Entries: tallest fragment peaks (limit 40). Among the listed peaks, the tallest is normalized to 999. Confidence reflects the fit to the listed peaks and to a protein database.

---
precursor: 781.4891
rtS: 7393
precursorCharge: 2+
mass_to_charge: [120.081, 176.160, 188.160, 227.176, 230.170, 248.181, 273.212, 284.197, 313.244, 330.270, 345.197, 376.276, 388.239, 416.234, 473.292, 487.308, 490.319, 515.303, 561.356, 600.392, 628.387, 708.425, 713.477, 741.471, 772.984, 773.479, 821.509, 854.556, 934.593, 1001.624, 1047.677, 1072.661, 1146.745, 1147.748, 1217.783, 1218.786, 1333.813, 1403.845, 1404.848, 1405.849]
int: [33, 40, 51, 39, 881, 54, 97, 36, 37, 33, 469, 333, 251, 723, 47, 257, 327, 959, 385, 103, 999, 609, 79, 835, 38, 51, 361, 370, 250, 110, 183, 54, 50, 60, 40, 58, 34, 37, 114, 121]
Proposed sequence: (tmt)-DAVLLIFANK(tmt) - very strong, 99%
Modifications: a TMT 6/10/11-plex tag on the N-terminus and a TMT 6/10/11-plex tag on K10
Molecular formula: C68[13C]8H126N14[15N]2O18
Calculated monoisotopic mass: 1560.9645 Da
Bond coverage: 9 of 9
From protein: ADP-ribosylation factor 1 (Arf1, P61209)
Organism: Drosophila melanogaster
Stretches of unproven order: none
Fragment ions:
m/z 376.276: y1
m/z 490.319: y2
m/z 561.356: y3
m/z 708.425: y4
m/z 821.509: y5
m/z 934.593: y6
m/z 1047.677: y7
m/z 1146.745: y8
m/z 1217.783: y9
m/z 345.197: b1
m/z 416.234: b2
m/z 515.303: b3
m/z 628.387: b4
m/z 741.471: b5
m/z 854.556: b6
m/z 1001.624: b7
m/z 1072.661: b8
m/z 473.292: y2-NH3
m/z 388.239: a2
m/z 487.308: a3
m/z 600.392: a4
m/z 713.477: a5
m/z 772.984: prec-NH3²⁺
m/z 227.176: internal LL
m/z 284.197: internal AVL
m/z 120.081: imm F
m/z 230.170: cleaved tag
m/z 773.479: prec-NH3²⁺ 13C
m/z 1147.748: y8 13C
m/z 1218.786: y9 13C

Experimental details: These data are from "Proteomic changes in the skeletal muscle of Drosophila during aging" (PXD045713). This sample is of Drosophila melanogaster origin. Experimental condition: run type: fraction series; strain: w1118; material: thorax (skeletal muscle), male; mixed conditions: age 1 week and 8 weeks; fraction: 15. Protease for the digest: trypsin. Fragmentation by HCD; spectra measured on Orbitrap Fusion.